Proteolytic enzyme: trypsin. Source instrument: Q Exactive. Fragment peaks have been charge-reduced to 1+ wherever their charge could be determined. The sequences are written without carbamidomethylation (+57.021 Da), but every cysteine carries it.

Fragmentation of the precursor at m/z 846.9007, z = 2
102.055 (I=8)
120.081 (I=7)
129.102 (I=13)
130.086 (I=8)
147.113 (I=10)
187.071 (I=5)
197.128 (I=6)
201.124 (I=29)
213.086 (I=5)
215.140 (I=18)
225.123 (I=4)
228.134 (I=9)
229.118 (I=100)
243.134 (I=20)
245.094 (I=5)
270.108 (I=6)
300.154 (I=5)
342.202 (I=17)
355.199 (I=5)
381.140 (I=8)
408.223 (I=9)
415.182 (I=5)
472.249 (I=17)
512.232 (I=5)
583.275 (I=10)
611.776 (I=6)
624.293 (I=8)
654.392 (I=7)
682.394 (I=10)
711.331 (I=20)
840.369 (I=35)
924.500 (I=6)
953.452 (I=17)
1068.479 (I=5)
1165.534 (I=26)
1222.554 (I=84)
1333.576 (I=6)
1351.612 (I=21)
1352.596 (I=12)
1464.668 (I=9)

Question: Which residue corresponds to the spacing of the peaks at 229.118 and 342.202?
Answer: The residue mass of leucine or isoleucine (L/I) is 113.084, which matches the gap of 113.084.

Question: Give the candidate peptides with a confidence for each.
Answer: VEIEGPDIESSEGGFK (99%)

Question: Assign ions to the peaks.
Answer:
147.113 y1
408.223 y4
624.293 y6
711.331 y7
840.369 y8
953.452 y9
1068.479 y10
1165.534 y11
583.275 y11^2
1222.554 y12
611.776 y12^2
1351.612 y13
1464.668 y14
229.118 b2
342.202 b3
129.102 y1-H2O
130.086 y1-NH3
1333.576 y13-H2O
201.124 a2
187.071 internal EG
213.086 internal PD
215.140 internal EI-CO
225.123 internal EI-H2O
243.134 internal EI
270.108 internal GPD
300.154 internal IEG
102.055 imm E
120.081 imm F